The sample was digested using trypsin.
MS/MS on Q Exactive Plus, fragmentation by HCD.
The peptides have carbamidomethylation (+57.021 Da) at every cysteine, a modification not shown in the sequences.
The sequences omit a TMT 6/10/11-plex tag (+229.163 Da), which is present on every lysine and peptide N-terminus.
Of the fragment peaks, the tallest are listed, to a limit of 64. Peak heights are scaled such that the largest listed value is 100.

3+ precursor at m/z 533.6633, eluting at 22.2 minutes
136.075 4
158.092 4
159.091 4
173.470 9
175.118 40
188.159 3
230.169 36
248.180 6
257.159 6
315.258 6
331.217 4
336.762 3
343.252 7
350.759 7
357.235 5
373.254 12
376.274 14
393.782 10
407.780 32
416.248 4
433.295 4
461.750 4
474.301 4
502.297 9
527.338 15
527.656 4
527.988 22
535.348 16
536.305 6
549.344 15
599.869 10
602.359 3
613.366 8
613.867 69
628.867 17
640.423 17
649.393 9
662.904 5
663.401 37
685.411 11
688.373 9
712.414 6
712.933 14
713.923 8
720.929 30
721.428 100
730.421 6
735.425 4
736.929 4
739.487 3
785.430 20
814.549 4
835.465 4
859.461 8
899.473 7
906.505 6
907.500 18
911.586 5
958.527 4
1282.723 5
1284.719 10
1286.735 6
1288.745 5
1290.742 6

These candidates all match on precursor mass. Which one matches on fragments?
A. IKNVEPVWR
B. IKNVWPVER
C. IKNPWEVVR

Answer: C (IKNPWEVVR). The counts of b and y ions that match are 9 for A, 9 for B and 15 for C.

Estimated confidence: very high, 99%
Peaks accounted for: y1-NH3+ (158.092); imm(W) (159.091); y1+ (175.118); tag ion (230.169); y2-NH3+ (257.159); a1+ (315.258); b1+ (343.252); b2++ (350.759); y3+ (373.254); b3++ (407.780); y4+ (502.297); precursor-H2O+++ (527.656); precursor-NH3+++ (527.988); b5++ (549.344); b6++ (613.867); y8++ (628.867); b7++ (663.401); y5+ (688.373); b8++ (712.933); y6+ (785.430); b3+ (814.549); y7+ (899.473)
Probably co-isolated: TPVIVEQQLVSR, 3+, precursor 533.32. Ions: y4+ (474.301); b3+ (527.338); y5+ (602.359); b4+ (640.423); y6+ (730.421); b5+ (739.487); y7+ (859.461); y8+ (958.527)